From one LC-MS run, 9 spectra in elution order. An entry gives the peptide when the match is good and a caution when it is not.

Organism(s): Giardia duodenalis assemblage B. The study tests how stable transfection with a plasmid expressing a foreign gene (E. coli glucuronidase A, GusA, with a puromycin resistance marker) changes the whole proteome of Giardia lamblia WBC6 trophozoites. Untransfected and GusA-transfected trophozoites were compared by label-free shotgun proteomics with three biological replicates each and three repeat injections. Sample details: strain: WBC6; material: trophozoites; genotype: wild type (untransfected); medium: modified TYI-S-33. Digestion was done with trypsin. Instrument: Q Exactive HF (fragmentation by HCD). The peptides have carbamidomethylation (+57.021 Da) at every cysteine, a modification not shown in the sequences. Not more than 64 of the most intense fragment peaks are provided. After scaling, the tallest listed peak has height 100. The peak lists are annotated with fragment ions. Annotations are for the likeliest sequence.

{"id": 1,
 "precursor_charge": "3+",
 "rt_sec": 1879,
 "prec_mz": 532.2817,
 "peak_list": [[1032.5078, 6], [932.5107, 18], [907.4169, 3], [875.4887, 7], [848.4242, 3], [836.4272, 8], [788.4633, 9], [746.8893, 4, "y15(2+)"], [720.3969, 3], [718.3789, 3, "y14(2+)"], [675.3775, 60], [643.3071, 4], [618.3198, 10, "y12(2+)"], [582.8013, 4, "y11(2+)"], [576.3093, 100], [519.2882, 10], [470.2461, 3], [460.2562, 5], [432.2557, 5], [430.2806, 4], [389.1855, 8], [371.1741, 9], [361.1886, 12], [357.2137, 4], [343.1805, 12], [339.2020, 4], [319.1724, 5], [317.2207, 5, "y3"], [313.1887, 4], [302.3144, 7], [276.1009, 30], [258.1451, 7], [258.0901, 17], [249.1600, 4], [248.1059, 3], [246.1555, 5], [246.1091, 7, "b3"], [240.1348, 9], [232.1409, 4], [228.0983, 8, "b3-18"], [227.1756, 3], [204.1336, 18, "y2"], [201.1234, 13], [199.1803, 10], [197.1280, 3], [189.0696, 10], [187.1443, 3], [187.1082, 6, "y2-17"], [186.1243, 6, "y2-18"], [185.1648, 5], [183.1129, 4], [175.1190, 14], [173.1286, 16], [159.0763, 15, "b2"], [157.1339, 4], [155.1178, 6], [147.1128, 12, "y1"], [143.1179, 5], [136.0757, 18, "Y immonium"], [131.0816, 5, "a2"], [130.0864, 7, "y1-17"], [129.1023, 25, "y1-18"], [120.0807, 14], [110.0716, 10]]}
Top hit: TGSIAGGGRYDELLGK picked at isotope +1
Est. probability: 0.99
Other possibilities: -
Chemical formula: C68H112N20O24 | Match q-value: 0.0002

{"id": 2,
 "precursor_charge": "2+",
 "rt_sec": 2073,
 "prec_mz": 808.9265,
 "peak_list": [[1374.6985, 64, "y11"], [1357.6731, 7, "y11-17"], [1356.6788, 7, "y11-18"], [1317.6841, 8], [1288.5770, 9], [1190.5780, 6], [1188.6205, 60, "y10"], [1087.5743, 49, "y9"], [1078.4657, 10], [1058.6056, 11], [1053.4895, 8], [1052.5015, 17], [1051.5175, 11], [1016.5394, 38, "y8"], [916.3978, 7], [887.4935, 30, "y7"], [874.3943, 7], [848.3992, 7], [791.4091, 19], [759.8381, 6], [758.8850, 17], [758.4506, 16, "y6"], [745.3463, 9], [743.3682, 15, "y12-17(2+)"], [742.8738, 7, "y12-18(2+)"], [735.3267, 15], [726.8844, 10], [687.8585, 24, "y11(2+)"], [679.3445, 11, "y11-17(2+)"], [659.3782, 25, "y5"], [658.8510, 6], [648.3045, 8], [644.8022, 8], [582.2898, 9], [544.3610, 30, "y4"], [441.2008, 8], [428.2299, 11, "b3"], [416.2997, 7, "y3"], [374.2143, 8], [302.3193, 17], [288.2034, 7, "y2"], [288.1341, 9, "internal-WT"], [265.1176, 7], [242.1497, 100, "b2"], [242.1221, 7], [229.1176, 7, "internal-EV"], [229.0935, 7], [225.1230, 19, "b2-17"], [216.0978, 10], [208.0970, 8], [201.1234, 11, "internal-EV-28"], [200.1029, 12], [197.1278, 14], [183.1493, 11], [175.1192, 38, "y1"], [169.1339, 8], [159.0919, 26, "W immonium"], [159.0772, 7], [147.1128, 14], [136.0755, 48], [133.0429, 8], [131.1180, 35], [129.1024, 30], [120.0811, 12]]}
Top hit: LQWTAEEVDQKLR picked at isotope +1
Est. probability: 0.99
Other possibilities: -
Chemical formula: C71H114N20O23 | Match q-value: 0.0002

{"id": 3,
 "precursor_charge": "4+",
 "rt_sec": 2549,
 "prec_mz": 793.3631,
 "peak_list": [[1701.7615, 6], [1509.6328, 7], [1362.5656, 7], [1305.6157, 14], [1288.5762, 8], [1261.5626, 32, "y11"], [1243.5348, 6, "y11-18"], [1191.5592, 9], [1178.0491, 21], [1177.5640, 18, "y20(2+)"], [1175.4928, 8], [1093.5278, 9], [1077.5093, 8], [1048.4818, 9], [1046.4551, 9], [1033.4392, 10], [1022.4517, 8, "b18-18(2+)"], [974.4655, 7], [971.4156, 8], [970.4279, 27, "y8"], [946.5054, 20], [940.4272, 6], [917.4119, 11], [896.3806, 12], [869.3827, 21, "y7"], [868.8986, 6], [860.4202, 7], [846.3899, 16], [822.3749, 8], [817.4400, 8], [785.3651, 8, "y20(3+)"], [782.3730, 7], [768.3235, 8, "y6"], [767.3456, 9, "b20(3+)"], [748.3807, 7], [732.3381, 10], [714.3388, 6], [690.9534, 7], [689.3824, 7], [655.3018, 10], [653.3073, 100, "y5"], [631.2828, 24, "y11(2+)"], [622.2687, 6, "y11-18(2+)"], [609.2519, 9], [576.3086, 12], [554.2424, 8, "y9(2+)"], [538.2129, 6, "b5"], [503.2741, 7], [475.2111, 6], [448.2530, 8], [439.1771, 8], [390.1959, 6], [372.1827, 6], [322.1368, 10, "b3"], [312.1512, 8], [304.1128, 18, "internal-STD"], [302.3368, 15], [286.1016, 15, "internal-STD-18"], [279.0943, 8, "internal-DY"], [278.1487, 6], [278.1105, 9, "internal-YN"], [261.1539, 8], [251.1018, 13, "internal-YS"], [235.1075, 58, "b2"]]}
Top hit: YASTDYNPDVYKEIFTPGHTTDPMYSR picked at isotope +2
Est. probability: 0.85
Other possibilities: something unlisted (confidence 0.15)
Chemical formula: C142H202N34O47S | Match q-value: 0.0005 | From protein: Kinase/ NEK / Serine/threonine protein kinase (QR46_0386, A0A132NZM4)

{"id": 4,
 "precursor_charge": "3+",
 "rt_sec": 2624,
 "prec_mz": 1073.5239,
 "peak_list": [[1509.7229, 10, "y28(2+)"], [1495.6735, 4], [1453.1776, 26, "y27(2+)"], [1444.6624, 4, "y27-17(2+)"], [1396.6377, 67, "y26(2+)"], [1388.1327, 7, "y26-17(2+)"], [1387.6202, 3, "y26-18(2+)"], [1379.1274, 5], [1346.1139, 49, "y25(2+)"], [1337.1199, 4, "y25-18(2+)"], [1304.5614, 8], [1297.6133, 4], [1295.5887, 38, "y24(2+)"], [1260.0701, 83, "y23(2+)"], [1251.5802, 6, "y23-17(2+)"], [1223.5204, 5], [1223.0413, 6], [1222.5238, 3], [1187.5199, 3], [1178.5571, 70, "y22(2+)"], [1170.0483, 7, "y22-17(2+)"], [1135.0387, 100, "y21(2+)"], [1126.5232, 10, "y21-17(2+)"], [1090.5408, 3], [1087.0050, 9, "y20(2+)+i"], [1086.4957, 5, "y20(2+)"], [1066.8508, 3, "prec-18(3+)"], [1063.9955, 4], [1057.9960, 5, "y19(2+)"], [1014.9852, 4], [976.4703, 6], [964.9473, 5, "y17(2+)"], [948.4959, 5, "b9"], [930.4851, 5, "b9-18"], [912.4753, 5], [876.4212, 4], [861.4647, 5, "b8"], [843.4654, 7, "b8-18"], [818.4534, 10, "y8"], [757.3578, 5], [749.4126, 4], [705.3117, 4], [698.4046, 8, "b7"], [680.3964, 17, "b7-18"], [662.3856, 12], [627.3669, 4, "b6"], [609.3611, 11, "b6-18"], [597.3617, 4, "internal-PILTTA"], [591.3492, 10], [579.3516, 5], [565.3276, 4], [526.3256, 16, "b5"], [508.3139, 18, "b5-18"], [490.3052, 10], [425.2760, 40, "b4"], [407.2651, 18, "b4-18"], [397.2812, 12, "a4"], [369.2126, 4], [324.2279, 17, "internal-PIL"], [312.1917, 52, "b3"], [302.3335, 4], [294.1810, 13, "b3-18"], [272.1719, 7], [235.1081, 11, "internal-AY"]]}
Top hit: TPILTTAYSPGSVNACCFSNTRPGVFATAR picked at isotope +2
Est. probability: 0.90
Other possibilities: -
Chemical formula: C139H218N40O44S2 | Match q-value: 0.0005 | From protein: Dynein intermediate chain/ WD-repeat family protein (QR46_3264, A0A132NRP8)

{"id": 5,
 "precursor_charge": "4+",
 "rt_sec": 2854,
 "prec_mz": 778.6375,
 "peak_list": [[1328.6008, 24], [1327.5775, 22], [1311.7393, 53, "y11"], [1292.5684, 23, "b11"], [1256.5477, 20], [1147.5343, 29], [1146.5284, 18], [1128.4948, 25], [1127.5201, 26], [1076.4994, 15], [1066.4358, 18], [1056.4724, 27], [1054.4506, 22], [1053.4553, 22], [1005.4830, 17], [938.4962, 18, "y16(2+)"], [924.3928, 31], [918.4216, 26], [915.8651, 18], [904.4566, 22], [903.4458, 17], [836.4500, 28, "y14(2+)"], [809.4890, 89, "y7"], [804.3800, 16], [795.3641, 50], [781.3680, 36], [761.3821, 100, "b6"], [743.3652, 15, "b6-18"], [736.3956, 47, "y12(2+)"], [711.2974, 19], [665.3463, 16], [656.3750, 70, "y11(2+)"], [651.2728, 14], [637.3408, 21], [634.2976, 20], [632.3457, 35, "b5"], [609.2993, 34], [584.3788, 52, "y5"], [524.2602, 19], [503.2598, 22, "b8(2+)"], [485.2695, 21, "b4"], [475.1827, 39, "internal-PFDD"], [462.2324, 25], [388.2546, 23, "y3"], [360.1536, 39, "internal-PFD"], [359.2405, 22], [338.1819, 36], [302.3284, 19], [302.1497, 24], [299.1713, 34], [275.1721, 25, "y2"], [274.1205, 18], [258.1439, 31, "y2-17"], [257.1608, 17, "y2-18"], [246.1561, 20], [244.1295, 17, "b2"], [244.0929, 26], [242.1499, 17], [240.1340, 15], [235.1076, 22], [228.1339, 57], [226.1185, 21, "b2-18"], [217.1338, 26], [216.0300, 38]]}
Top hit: KDQLFEPFDDGFSLCPYNKPQPVIQK picked at isotope +1
Est. probability: 0.99
Other possibilities: -
Chemical formula: C143H212N34O42S | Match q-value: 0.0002

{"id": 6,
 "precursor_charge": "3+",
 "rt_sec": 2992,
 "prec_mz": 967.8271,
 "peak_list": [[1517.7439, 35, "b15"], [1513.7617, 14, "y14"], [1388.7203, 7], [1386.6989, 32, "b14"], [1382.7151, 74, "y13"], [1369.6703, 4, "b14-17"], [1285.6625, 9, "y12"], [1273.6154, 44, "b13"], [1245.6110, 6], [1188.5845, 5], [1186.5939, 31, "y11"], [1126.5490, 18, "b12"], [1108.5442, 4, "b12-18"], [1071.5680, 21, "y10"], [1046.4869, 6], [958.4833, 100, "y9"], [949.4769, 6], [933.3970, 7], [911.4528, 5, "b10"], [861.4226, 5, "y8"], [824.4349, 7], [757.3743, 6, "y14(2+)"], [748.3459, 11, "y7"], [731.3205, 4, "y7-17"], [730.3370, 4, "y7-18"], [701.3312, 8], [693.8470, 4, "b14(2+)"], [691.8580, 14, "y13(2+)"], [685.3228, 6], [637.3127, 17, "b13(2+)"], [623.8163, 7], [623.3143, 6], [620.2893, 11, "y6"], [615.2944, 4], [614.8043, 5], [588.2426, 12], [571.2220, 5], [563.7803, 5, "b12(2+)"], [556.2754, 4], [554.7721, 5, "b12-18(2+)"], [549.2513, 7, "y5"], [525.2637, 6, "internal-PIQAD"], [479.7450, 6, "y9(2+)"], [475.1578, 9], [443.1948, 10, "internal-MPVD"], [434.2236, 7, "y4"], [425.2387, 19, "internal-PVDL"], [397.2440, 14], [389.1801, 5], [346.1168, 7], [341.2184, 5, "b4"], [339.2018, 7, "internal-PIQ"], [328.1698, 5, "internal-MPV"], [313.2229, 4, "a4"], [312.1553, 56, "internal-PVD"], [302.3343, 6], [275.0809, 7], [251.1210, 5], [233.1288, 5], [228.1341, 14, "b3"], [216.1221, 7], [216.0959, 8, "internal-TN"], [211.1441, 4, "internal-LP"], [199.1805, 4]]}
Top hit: AGVLSTTGHSTNFIMPVDLPIQADESAK picked at isotope +2
Est. probability: 0.99
Other possibilities: -
Chemical formula: C126H203N33O43S | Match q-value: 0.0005

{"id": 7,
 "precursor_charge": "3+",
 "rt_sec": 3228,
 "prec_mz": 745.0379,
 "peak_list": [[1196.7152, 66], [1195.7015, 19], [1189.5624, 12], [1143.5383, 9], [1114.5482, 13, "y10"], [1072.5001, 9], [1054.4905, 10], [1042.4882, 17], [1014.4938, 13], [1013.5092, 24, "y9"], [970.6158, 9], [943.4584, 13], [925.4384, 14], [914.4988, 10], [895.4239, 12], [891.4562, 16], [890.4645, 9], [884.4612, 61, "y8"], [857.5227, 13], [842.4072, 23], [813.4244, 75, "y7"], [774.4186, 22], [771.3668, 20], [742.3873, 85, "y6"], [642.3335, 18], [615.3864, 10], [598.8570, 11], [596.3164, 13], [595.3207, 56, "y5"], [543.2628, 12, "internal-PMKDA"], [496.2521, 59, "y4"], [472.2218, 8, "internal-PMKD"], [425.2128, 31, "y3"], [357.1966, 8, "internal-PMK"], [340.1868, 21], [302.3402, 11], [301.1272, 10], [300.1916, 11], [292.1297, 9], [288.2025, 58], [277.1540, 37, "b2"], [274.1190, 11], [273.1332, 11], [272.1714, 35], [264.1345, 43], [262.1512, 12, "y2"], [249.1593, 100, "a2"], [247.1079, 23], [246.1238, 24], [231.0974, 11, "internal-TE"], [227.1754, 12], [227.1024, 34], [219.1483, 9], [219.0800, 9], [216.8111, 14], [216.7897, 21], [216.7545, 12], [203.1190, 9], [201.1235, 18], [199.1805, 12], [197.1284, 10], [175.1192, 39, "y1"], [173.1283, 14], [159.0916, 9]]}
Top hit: LYPMKDAVEATEAAFVAYSR picked at isotope +1
Est. probability: 0.99
Other possibilities: -
Chemical formula: C101H154N24O31S | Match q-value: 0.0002

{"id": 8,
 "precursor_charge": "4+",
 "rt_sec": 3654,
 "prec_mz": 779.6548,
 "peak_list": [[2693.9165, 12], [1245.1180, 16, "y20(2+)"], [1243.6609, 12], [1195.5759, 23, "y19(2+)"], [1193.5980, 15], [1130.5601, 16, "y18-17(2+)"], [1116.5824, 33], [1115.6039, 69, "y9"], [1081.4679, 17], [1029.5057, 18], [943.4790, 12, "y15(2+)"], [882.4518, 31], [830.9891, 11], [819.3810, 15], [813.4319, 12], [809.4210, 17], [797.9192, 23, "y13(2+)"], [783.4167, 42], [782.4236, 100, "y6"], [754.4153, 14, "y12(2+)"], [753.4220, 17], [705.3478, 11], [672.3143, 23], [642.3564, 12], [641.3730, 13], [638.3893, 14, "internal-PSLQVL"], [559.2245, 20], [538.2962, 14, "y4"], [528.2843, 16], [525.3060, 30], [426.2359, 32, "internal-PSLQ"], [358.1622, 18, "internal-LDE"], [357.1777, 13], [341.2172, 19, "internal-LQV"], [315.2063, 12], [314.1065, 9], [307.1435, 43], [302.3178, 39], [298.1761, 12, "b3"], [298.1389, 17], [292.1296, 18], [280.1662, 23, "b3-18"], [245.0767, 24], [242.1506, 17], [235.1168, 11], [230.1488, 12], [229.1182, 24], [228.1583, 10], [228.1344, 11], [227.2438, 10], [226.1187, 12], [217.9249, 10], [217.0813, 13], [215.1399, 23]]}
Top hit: SIPSLQVLDEFYQSYTKPHVPFYLSR picked at isotope +1
Est. probability: 0.45
Other possibilities: SIPSLQVIDEFYQSYTKPHVPFYLSR picked at isotope +1 (confidence 0.45)
The I/L forms fit the peaks equally well.

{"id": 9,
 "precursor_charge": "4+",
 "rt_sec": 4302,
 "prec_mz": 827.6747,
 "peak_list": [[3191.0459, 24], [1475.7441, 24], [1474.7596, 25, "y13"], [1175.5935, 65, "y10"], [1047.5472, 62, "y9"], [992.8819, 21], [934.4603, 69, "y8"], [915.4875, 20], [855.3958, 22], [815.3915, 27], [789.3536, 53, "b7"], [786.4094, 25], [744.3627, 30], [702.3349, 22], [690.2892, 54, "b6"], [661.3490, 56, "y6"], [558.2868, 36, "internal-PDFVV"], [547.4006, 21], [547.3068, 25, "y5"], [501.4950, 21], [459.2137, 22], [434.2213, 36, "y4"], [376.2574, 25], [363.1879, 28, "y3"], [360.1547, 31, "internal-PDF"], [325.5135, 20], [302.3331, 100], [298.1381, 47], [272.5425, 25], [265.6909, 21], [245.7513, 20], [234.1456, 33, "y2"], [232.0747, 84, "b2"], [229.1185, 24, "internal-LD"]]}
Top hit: ACPDFVVLDSVITDISVDAIQLCINLAESK picked at isotope +2
Est. probability: 0.90
Other possibilities: -
Chemical formula: C144H237N35O49S2 | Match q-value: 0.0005